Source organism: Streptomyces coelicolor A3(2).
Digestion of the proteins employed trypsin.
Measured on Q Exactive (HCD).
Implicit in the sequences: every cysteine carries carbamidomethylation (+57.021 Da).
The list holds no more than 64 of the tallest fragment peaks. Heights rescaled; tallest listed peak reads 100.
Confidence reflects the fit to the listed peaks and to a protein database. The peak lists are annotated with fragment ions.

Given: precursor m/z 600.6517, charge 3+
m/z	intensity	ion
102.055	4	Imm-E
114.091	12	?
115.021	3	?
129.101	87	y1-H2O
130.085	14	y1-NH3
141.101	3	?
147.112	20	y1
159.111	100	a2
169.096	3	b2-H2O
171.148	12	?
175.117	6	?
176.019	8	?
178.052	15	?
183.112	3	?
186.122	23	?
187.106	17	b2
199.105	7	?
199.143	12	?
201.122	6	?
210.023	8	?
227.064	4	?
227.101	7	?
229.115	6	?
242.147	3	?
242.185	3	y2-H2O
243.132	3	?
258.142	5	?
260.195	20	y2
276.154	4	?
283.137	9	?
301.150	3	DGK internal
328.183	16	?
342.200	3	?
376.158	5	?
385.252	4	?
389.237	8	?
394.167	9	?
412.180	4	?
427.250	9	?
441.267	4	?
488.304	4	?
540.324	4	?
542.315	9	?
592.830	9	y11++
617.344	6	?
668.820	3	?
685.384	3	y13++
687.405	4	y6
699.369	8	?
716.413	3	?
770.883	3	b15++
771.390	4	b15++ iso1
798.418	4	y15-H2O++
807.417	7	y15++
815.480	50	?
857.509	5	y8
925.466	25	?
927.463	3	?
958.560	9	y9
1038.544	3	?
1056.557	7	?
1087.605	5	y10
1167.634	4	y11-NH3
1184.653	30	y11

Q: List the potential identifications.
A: SVEDGKPETGIVRGDLK
Confidence: 0.99
Close rivals: none

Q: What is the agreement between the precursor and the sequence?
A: By calculation the m/z is 600.6548, which means an error of -5.1 ppm.

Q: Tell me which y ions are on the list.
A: y1, y2, y6, y8, y9, y10, y11, y13 and y15.